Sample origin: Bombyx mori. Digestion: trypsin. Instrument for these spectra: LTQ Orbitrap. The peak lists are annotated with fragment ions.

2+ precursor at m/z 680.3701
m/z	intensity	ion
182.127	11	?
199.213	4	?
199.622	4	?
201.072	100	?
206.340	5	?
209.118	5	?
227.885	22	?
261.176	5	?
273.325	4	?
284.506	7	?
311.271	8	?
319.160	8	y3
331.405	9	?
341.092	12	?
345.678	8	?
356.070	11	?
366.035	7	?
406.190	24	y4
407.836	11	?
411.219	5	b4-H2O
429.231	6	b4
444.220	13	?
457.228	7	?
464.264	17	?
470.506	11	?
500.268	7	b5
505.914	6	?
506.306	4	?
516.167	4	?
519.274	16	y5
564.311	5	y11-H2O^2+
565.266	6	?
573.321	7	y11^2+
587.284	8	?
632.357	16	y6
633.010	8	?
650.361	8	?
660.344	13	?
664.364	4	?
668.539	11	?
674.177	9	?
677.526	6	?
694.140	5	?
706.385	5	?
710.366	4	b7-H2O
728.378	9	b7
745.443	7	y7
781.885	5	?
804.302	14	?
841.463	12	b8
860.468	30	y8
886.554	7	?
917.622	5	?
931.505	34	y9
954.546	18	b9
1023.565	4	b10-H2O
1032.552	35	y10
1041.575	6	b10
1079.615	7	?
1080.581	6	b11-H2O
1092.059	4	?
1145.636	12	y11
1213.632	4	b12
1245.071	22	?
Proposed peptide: VDITADIILSGDK
Est. probability: 99%
Modified residues: none | Molecular formula: C59H102N14O22 | Theoretical neutral mass: 1358.7293 Da | Error: -2.7 ppm | Explained intensity: 38% | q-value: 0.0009 | Measured neutral mass: 1358.726 Da | Residues the ladder does not order: V1-D2, G11-D12